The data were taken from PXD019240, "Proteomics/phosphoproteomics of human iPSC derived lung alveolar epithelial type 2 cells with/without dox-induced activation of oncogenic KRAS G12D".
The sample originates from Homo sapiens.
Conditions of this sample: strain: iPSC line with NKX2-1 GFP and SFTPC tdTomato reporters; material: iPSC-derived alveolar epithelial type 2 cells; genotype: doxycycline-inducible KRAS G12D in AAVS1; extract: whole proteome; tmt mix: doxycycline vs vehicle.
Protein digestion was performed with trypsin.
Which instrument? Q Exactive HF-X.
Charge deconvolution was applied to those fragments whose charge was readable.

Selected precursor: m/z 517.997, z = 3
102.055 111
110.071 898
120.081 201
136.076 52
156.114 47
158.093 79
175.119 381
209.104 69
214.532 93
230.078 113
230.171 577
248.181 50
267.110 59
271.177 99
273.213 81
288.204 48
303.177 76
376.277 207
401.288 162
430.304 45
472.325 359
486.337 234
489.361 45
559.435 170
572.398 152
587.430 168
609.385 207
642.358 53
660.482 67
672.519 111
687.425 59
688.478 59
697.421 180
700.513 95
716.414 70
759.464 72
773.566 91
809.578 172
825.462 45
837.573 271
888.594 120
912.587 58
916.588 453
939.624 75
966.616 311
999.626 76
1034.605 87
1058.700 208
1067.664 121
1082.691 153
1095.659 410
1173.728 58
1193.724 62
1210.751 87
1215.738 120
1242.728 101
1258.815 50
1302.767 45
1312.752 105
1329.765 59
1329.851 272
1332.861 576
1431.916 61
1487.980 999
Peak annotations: {"y1": 376.277, "y2": 489.361, "b1": 587.430, "b2": 688.478, "b3(2+)": 401.288, "b4": 916.588, "y3-64": 572.398, "y4-64": 687.425, "b5-64": 999.626, "a1": 559.435, "a2": 660.482, "a3": 773.566, "a4": 888.594, "whole tag": 230.171}
Ranking:
1. (tmt)-K(tmt)TLDM(ox)IK(tmt) (prob. 0.99)
Theoretical neutral mass: 1550.9674 Da
Residues whose order the peaks leave open: none